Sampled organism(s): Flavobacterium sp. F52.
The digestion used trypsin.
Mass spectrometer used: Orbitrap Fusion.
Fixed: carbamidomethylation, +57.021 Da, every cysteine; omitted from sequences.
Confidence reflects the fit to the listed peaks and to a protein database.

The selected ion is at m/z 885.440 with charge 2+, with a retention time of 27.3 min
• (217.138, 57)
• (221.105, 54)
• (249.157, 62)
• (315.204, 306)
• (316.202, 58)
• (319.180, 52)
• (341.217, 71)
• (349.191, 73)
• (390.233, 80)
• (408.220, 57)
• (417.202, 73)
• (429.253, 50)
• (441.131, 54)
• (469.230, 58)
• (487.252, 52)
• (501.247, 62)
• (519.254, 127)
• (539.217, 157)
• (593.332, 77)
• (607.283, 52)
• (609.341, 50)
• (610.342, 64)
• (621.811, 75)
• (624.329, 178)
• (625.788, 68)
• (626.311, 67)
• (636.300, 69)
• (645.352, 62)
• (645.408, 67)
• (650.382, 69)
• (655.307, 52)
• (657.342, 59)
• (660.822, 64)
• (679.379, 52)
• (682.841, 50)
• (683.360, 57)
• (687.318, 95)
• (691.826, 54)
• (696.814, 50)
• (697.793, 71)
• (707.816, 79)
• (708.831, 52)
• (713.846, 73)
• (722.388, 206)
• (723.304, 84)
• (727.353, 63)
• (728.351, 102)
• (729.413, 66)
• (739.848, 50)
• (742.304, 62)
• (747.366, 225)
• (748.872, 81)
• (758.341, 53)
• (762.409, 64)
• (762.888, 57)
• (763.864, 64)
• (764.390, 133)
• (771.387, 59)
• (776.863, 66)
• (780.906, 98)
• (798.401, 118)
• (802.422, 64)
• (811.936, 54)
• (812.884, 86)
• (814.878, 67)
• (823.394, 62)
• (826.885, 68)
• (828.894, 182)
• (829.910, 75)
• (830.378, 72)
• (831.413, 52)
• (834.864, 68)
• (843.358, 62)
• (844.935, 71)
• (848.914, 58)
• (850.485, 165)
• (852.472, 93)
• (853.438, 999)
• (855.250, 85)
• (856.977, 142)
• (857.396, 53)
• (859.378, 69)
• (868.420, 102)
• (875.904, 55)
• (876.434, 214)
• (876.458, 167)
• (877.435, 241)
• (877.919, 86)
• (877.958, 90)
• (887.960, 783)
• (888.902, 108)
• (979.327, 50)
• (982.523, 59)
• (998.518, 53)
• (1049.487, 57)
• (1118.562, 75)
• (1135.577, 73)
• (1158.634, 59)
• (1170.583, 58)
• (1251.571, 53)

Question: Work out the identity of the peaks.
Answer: 249.157 [a2], 315.204 [y3], 539.217 [b4], 722.388 [y6], 728.351 [b11²⁺], 747.366 [y12²⁺], 776.863 [b12²⁺], 828.894 [y13²⁺], 850.485 [y7], 853.438 [precursor-CH4SO²⁺], 876.434 [precursor-H2O²⁺], 1118.562 [y9]

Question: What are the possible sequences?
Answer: IYM[Oxidation]DIHMKPYFPAK 0.90 / IYMDIHM[Oxidation]KPYFPAK 0.10